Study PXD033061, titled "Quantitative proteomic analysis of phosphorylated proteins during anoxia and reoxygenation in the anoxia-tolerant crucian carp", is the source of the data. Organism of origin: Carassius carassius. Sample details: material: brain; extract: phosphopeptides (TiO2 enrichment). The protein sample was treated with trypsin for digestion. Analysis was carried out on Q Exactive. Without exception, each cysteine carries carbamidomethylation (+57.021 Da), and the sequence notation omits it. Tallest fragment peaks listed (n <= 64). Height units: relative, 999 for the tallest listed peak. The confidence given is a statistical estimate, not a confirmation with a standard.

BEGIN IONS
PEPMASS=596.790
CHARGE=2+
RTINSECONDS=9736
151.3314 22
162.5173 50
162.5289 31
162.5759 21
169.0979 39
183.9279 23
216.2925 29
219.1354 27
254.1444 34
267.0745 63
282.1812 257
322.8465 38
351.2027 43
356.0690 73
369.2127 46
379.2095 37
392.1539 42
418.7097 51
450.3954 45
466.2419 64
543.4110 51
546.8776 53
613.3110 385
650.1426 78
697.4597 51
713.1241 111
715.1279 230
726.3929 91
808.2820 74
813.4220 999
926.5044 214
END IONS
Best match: S[+79.9663]VLSIFSGFR (very strong)
Modifications: phosphorylation on S1
Chemical formula: C52H82N13O17P
Monoisotopic mass: 1191.5689 Da
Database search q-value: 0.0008
Observed mass: 1191.565 Da
Residues the ladder does not order: S1-V2, G8-R10
Annotated peaks: 379.2095 y3, 466.2419 y4, 613.3110 y5, 726.3929 y6, 813.4220 y7, 926.5044 y8, 267.0745 b2, 169.0979 b2-H3PO4, 282.1812 b3-H3PO4, 369.2127 b4-H3PO4